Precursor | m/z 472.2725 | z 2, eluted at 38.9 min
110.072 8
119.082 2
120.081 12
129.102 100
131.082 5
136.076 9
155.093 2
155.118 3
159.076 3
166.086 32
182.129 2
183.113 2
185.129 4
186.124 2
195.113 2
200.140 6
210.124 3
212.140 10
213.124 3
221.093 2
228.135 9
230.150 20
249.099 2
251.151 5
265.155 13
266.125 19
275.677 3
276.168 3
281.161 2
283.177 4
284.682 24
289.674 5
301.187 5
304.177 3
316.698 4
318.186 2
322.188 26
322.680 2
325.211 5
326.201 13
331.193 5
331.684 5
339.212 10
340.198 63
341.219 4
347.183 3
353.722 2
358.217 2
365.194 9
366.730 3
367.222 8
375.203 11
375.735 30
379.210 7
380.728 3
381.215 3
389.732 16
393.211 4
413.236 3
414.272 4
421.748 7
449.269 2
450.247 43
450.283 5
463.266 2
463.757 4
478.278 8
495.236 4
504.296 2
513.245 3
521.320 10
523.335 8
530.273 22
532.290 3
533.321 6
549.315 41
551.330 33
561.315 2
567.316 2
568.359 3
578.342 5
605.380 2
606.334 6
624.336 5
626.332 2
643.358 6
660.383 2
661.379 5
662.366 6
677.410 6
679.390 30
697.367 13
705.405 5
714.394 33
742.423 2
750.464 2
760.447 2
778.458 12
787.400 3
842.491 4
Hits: {"TKALHQVF": "high, 99%"}
Formula: C44H70N12O11; Error: +1.8 ppm; Intensity explained: 61%; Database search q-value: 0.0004; Organism: Homo sapiens; Precursor neutral mass: 942.530 Da; Residues whose order the peaks leave open: none
Peaks accounted for: [(166.086, "y1"), (265.155, "y2"), (393.211, "y3"), (530.273, "y4"), (643.358, "y5"), (714.394, "y6"), (842.491, "y7"), (421.748, "y7^2+"), (230.150, "b2"), (301.187, "b3"), (414.272, "b4"), (551.330, "b5"), (276.168, "b5^2+"), (679.390, "b6"), (340.198, "b6^2+"), (778.458, "b7"), (389.732, "b7^2+"), (375.203, "y3-H2O"), (513.245, "y4-NH3"), (626.332, "y5-NH3"), (697.367, "y6-NH3"), (413.236, "y7-NH3^2+"), (212.140, "b2-H2O"), (213.124, "b2-NH3"), (283.177, "b3-H2O"), (533.321, "b5-H2O"), (661.379, "b6-H2O"), (662.366, "b6-NH3"), (331.193, "b6-H2O^2+"), (331.684, "b6-NH3^2+"), (760.447, "b7-H2O"), (380.728, "b7-H2O^2+"), (381.215, "b7-NH3^2+"), (523.335, "a5"), (750.464, "a7"), (463.266, "precursor-H2O^2+"), (463.757, "precursor-NH3^2+"), (185.129, "int(AL)"), (200.140, "int(KA)"), (228.135, "int(QV)"), (251.151, "int(LH)"), (266.125, "int(HQ)"), (322.188, "int(ALH)"), (365.194, "int(HQV)"), (379.210, "int(LHQ)"), (450.247, "int(ALHQ)"), (450.283, "int(KALH)"), (478.278, "int(LHQV)"), (110.072, "imm H"), (120.081, "imm F")]

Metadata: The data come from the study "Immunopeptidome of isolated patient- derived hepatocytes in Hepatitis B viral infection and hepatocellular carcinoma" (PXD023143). Source species: Homo sapiens. Sample conditions: extract: HLA-I bound peptides (immunoprecipitation). Enzyme: none (no digestion step). How were the spectra acquired? On Orbitrap Fusion Lumos, using HCD.